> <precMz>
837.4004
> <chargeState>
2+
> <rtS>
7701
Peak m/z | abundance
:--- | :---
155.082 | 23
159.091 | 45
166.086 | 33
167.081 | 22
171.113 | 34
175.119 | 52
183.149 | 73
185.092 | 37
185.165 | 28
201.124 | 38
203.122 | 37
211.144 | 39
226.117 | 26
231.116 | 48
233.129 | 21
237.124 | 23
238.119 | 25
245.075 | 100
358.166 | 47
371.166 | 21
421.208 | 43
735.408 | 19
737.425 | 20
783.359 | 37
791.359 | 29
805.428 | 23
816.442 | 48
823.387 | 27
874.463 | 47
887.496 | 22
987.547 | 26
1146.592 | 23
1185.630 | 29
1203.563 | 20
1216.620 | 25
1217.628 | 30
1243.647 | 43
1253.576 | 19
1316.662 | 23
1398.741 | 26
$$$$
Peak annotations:
m/z 166.086: y1 +F
m/z 237.124: y2 +A
m/z 421.208: y4 +PS
m/z 1203.563: y11
m/z 1316.662: y12 +I
m/z 245.075: b2 +ED
m/z 358.166: b3 +L
m/z 1253.576: b11
Peptide: EDLIGFAHPLC(+57.02)PSAF
Est. probability: 0.65
Alternative assignments: other (0.35)
Neutral mass: 1672.786 Da

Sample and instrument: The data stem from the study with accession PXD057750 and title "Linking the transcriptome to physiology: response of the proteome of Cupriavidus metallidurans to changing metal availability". Species of origin: Cupriavidus metallidurans CH34. The sample: medium: Tris-buffered mineral salt medium with sodium gluconate. Cleavage enzyme: trypsin. Setup: Orbitrap Exploris 480, HCD.